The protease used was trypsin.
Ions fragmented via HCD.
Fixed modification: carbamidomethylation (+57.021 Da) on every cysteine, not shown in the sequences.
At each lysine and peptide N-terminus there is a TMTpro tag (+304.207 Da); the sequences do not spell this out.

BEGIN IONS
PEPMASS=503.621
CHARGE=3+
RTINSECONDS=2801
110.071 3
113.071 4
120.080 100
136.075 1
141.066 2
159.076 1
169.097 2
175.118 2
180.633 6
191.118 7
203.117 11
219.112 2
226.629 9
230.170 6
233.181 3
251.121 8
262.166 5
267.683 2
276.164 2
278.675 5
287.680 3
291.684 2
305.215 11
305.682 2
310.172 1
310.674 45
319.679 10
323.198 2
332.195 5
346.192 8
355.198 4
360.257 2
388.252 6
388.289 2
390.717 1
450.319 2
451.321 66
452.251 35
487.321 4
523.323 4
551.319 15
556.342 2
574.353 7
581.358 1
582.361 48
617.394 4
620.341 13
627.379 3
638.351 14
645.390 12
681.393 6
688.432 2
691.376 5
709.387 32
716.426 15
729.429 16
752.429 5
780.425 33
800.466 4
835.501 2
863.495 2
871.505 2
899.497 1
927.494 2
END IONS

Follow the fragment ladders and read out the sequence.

Precursor at m/z 503.621 and 3+, hence neutral mass 1507.841 Da.

y series, reading in from the C-terminus, initial value water plus a proton (19.018):
y1 451.321: +432.303 = K(+304.21)
y2 582.361: +131.040 = M
y3 729.429: +147.068 = F
y4 800.466: +71.037 = A
y5 871.505: +71.039 = A
What is left from the last y ion to MH+: 637.34 = a gap consistent with F + W, after taking off the terminal +304.21

b series from the N-terminal end, starting value H+ (1.007):
b1 452.251: +451.244 = M(+15.99) with the terminal +304.21
b2 551.319: +99.068 = V
b3 638.351: +87.032 = S
b4 709.387: +71.036 = A
b5 780.425: +71.038 = A
b6 927.494: +147.069 = F
Final b -> MH+ less water: 563.34 = a gap consistent with K(+304.21) + M

This spectrum was matched to M[+15.9949]VSAAFMK, which has a computed mass of 1507.839 Da.

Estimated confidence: confident, 99%
Assigned peaks: 120.080 Imm-F, 141.066 int(SA-18), 159.076 int(SA), 191.118 int(AF-28), 219.112 int(AF), 291.684 y(2)^2+, 305.215 whole tag, 451.321 y(1), 452.251 b(1), 487.321 b(2)-64, 523.323 a(2), 551.319 b(2), 574.353 b(3)-64, 582.361 y(2), 620.341 b(3)-18, 638.351 b(3), 645.390 b(4)-64, 681.393 a(4), 691.376 b(4)-18, 709.387 b(4), 716.426 b(5)-64, 729.429 y(3), 752.429 a(5), 780.425 b(5), 800.466 y(4), 863.495 b(6)-64, 871.505 y(5), 899.497 a(6), 927.494 b(6)